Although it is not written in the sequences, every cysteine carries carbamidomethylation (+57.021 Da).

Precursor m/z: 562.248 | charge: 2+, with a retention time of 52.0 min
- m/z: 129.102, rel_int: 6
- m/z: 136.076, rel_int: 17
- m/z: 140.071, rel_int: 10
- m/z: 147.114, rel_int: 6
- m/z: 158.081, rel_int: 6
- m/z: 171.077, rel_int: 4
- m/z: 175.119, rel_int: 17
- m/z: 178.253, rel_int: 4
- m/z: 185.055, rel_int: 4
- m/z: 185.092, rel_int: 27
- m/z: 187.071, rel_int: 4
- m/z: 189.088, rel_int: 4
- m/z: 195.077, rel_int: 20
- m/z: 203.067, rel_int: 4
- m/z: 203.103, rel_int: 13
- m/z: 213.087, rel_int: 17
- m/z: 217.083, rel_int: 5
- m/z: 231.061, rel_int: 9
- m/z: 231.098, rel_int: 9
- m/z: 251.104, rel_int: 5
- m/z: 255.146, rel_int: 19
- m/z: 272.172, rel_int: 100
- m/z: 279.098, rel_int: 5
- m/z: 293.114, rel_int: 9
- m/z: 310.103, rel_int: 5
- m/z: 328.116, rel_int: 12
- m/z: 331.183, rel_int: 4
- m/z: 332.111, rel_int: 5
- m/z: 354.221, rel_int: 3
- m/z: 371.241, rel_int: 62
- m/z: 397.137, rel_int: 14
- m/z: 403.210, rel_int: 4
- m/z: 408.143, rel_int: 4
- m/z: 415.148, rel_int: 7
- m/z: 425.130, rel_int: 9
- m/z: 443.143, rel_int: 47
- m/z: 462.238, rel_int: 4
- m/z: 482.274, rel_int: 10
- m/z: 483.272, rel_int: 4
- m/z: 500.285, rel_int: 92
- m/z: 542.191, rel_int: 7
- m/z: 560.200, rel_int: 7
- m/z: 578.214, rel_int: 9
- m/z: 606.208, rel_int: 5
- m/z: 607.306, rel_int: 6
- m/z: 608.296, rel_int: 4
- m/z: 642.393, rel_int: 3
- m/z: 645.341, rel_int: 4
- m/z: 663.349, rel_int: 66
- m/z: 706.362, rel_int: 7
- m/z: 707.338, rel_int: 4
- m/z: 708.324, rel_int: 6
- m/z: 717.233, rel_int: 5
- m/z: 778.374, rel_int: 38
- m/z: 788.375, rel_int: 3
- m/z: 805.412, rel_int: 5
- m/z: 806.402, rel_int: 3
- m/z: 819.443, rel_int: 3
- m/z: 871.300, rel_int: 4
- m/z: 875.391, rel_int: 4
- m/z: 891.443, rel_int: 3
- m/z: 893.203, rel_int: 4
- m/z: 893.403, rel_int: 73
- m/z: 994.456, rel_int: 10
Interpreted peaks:
136.076	immonium Y
175.119	y1
189.088	int TD-CO
203.067	int DD-CO
203.103	a2
213.087	b2-H2O
217.083	int TD
231.061	int DD
231.098	b2
251.104	int DY-CO
255.146	y2-NH3
272.172	y2
279.098	int DY
293.114	int YE
328.116	b3-H2O
332.111	int TDD
371.241	y3
408.143	int DYE
443.143	b4-H2O
482.274	y4-H2O
500.285	y4
606.208	b5-H2O
645.341	y5-H2O
663.349	y5
778.374	y6
875.391	y7-H2O
893.403	y7
994.456	y8
Likeliest peptide: ETDDYEVPR
Confidence: 99%
Calculated mass: 1122.4829 Da; Intensity explained: 75%; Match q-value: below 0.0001; From protein: J domain-containing protein (dnj-29, Q9U1V9); Measured neutral mass: 1122.481 Da; Stretches of unproven order: none

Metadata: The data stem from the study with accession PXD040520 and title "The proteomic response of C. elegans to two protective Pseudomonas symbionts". Origin (species): Caenorhabditis elegans. Sample details: material: whole body; genotype: wild type; treatment: Escherichia coli OP50 (control); time: 12 h post L4 (young adult); medium: peptone-free medium plates. Protease for the digest: trypsin. Instrument = Orbitrap Fusion Lumos; fragmentation = HCD.